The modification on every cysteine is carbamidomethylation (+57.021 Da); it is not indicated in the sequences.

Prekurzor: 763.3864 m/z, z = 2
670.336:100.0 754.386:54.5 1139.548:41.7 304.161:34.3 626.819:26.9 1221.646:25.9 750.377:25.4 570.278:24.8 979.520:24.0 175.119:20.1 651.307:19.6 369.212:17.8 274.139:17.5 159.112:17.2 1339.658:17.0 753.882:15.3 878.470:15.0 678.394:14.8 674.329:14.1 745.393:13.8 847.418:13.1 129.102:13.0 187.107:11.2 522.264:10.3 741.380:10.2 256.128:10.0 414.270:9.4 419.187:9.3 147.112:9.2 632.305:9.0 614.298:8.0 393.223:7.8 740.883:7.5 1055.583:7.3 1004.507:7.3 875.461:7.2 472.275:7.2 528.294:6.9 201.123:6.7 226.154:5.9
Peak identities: 159.112 -> a2; 175.119 -> y1; 187.107 -> b2; 201.123 -> internal SI; 256.128 -> b3-H2O; 274.139 -> b3; 369.212 -> b4-H2O; 393.223 -> y3; 522.264 -> y4; 570.278 -> y9++; 626.819 -> y10++; 651.307 -> y5; 670.336 -> y11++; 750.377 -> y6; 754.386 -> precursor-H2O++; 875.461 -> b8; 878.470 -> y7; 979.520 -> y8; 1004.507 -> b9; 1139.548 -> y9; 1339.658 -> y11
Sequence: SVSICTKVEEAFR
Confidence: 0.99
Modified residues: only the fixed ones | Formula: C65H108N18O22S | Calculated mass: 1524.7606 Da | Error: -1.6 ppm | Explained intensity: 67% | Bond coverage: 10 of 12 | Measured neutral mass: 1524.758 Da | Order not fixed by the main ion series: S1-V2, A11-F12

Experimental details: Sample details: run type: standard. Spectra were acquired by HCD fragmentation. No biological sample was used; the peptides were synthesised.